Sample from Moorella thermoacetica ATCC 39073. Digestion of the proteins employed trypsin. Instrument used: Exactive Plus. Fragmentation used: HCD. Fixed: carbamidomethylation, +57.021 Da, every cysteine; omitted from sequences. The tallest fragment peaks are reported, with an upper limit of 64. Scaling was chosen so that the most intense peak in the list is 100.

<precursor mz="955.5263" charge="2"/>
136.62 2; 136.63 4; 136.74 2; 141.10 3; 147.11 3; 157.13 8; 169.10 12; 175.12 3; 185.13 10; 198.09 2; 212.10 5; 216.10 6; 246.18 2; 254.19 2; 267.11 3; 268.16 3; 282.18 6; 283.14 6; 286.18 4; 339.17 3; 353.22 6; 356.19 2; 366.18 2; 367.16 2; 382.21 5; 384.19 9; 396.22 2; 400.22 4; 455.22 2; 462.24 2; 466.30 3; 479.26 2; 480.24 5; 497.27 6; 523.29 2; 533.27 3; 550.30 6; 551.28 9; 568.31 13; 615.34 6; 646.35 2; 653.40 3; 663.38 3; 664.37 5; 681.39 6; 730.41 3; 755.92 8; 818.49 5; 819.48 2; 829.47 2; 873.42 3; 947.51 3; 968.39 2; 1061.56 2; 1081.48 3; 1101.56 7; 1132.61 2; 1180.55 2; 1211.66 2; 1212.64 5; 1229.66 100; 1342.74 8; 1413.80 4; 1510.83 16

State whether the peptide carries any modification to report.
No, none to report.

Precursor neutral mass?
Neutral mass: 1909.038 Da; formula: (m/z − 1.00728) × 2.

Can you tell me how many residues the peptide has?
The peptide is 18 residues long.

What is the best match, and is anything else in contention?
AITNPAIPANEGTFRPLK - very high

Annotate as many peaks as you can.
y1 +K 147.11; y7 818.49; y9 +NE 1061.56; y10 +A 1132.61; y11 +P 1229.66; y11^2 615.34; y12 +I 1342.74; y13 +A 1413.80; y14 +P 1510.83; y14^2 755.92; b2 +AI 185.13; b3 +T 286.18; b4 +N 400.22; b5 +P 497.27; b6 +A 568.31; b7 +I 681.39; y11-18 1211.66; y11-17 1212.64; b3-18 268.16; b4-18 382.21; b5-18 479.26; b5-17 480.24; b6-18 550.30; b6-17 551.28; b7-18 663.38; b7-17 664.37; a2 157.13; a7 653.40; int PA-28 141.10; int PA 169.10; int TN-18 198.09; int NP 212.10; int TN 216.10; int PAI 282.18; int NPA 283.14; int AIPA 353.22; int TNPA 384.19; int NPAI 396.22

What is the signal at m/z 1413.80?
Identity of m/z 1413.80: y13 - the last 13 residues (AIPANEGTFRPLK), charge 1+.

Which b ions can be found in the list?
b2, b3, b4, b5, b6 and b7.

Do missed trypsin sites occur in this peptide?
Missed cleavages: none.

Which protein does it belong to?
5-oxoprolinase (ATP-hydrolyzing) (Moth_1966, Q2RH25), residues 309 to 326; number of other genes with the same peptide: 1.